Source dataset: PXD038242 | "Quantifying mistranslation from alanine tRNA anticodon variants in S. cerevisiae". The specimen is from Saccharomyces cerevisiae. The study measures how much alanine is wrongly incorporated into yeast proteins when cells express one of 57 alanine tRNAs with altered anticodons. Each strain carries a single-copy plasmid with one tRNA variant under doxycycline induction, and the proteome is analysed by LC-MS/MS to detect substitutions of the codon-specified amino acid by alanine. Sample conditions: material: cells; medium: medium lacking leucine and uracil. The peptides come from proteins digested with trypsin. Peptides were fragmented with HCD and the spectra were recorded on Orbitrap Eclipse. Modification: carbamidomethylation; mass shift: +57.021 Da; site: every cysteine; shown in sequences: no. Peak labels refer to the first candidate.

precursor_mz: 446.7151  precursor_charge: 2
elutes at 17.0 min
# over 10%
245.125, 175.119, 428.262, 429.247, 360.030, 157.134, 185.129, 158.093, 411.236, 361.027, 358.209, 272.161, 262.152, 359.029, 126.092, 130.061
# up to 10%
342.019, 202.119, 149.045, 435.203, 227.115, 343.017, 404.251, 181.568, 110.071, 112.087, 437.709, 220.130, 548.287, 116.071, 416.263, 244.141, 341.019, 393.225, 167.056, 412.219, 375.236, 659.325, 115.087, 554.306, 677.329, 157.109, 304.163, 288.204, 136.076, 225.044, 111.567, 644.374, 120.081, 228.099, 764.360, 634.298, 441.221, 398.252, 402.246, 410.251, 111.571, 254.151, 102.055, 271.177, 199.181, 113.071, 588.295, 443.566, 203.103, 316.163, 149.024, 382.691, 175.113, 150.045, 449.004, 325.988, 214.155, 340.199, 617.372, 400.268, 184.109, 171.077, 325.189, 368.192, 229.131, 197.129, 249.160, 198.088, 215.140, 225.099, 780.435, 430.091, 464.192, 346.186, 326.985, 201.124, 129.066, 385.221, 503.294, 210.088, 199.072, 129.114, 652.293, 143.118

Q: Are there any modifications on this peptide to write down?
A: No, there is none to report.

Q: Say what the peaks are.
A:
| m/z | ion |
|---|---|
| 175.119 | y1 +R |
| 304.163 | y2 +E |
| 435.203 | y3 +M |
| 548.287 | y4 +L |
| 677.329 | y5 +E |
| 764.360 | y6 +S |
| 157.109 | y1-H2O |
| 158.093 | y1-NH3 |
| 659.325 | y5-H2O |
| 198.088 | b2-H2O |
| 199.072 | b2-NH3 |
| 437.709 | prec-H2O++ |
| 102.055 | imm(E) |
| 112.087 | imm(R-NH3) |
| 129.114 | imm(R) |

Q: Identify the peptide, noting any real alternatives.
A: QSELMER, probability 99%

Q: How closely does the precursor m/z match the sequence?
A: The error is +4.1 ppm relative to the theoretical m/z of 446.7133.

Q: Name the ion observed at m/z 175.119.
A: The peak at m/z 175.119 is y1: the last residue (R), charge 1+.